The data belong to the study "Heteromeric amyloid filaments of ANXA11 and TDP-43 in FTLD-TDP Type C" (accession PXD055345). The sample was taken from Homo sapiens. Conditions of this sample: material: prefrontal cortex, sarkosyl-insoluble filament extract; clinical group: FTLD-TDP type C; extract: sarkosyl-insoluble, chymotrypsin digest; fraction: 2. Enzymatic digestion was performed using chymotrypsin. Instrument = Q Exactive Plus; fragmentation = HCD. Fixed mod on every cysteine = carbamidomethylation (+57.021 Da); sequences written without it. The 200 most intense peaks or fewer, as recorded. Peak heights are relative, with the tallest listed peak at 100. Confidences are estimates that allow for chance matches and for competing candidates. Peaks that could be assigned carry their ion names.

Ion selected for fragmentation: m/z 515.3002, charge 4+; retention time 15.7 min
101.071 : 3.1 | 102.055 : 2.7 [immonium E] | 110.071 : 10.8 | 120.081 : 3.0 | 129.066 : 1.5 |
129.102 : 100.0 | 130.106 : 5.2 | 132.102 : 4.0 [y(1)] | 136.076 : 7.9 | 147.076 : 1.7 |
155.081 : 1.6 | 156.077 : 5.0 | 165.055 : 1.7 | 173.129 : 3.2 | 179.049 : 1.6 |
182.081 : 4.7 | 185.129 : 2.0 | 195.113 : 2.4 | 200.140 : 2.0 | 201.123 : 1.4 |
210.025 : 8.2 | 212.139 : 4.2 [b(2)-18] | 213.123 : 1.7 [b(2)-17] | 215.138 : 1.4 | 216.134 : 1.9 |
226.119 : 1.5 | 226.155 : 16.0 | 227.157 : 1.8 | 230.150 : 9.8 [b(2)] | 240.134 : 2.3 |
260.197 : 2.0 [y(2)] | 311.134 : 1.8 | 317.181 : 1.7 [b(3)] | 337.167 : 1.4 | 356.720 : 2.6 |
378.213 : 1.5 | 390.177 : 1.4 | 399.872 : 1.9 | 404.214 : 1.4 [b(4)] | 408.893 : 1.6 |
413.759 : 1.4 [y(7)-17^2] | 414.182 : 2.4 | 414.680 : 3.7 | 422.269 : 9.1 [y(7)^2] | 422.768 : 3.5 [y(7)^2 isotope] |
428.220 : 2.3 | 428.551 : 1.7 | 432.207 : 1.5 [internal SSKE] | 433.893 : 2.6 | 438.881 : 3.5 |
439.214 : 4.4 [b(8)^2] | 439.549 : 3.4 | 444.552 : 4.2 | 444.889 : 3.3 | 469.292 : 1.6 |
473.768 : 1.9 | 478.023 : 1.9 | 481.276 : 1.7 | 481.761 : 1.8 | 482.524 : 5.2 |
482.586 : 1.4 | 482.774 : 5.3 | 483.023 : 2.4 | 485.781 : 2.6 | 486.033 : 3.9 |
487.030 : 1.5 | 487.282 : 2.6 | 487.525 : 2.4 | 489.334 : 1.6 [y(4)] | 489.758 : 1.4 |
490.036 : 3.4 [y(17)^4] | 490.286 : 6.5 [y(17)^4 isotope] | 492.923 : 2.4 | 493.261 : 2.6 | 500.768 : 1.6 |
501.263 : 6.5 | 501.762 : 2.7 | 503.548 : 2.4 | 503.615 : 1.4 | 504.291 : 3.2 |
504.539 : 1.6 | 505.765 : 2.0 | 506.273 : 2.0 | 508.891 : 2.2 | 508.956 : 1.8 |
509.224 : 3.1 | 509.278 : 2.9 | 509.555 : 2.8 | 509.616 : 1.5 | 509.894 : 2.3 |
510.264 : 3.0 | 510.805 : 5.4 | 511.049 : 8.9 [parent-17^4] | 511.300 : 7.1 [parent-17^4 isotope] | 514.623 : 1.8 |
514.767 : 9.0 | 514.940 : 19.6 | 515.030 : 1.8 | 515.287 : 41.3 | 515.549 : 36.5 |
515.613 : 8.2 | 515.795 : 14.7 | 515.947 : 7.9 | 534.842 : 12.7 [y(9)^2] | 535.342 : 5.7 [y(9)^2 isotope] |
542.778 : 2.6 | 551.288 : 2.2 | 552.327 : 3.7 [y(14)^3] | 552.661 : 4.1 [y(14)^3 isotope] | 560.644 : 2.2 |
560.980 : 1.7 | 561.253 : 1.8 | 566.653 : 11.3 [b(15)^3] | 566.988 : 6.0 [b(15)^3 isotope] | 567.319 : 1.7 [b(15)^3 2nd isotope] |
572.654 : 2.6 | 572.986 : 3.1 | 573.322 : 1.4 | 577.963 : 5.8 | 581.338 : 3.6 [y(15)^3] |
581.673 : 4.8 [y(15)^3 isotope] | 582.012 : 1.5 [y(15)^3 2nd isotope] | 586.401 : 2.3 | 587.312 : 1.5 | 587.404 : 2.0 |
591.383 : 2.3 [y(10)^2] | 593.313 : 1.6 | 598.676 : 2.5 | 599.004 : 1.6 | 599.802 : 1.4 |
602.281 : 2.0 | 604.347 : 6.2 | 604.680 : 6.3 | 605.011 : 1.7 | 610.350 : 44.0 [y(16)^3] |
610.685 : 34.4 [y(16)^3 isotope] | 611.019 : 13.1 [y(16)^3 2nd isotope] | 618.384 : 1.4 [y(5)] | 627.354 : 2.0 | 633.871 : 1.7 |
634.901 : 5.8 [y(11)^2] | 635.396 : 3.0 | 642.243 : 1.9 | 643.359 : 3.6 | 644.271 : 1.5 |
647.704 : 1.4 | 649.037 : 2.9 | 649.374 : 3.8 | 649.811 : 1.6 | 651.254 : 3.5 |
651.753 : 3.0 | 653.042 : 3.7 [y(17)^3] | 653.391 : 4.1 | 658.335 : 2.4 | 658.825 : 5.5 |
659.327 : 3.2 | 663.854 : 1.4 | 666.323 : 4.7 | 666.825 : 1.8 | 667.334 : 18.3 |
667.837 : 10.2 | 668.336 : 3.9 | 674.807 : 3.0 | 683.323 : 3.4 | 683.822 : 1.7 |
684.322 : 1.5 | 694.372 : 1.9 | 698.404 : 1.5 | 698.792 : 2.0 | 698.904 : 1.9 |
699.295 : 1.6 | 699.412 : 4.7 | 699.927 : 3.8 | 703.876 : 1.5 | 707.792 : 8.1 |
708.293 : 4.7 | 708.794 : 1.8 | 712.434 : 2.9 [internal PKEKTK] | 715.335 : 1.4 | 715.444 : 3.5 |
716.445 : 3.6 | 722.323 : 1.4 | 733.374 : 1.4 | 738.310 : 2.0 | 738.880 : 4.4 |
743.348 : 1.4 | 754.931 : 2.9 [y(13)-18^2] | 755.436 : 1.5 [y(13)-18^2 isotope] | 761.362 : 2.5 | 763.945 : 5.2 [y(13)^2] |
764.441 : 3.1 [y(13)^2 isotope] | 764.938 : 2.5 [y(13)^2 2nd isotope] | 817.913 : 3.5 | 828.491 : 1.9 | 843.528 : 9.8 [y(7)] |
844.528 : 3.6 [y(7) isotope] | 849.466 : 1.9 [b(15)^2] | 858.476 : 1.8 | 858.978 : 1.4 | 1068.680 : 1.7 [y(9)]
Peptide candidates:
* TKSSKEESLPKPKEKTKL	99%
Elemental formula: C90H160N24O30
Theoretical neutral mass: 2057.1732 Da
Precursor error: -0.7 ppm
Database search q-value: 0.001
Source protein: MICOS complex subunit MIC27 (APOOL, Q6UXV4)
Residues: 184-201
Protein's organism: Homo sapiens
Observed mass: 2057.172 Da
Residues the ladder does not order: P10-K11, P12-K13